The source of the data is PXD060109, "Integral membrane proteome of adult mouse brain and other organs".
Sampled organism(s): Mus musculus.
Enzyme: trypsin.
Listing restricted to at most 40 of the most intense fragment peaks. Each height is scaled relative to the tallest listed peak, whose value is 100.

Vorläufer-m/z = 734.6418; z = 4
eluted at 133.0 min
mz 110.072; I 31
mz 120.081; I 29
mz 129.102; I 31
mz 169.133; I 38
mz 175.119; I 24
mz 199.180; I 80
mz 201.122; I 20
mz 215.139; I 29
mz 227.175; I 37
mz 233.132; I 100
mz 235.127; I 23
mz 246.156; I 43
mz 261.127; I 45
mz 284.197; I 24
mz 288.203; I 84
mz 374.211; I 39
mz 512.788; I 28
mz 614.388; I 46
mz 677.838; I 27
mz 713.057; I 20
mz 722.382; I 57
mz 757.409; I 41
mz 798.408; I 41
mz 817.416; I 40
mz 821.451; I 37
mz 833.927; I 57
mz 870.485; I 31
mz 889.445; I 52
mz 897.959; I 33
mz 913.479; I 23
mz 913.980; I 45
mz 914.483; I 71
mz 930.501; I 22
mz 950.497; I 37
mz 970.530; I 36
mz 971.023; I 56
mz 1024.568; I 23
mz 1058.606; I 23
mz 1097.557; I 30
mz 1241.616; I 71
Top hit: LGKEETVLATVQALQTAS(+27.99)HLSQQADLR
Match probability: 25%
Alternative assignments: LGKEETVLATVQALQT(+27.99)ASHLSQQADLR (confidence 15%); another sequence or form (confidence 60%)
Same sequence; the site is what is uncertain.
Peak assignments, taking the likeliest candidate:
  288.203 y(2)
  833.927 y(15)++
  889.445 y(16)-NH3++
  757.409 b(7)
  798.408 y(14)++
  817.416 y(7)
  897.959 y(16)++
  870.485 b(8)
  110.072 H immonium
  512.788 b(10)-H2O++
  677.838 y(12)++
  175.119 y(1)
  284.197 internal-VLA
  1024.568 b(10)-H2O
  913.479 y(8)-NH3
  930.501 y(8)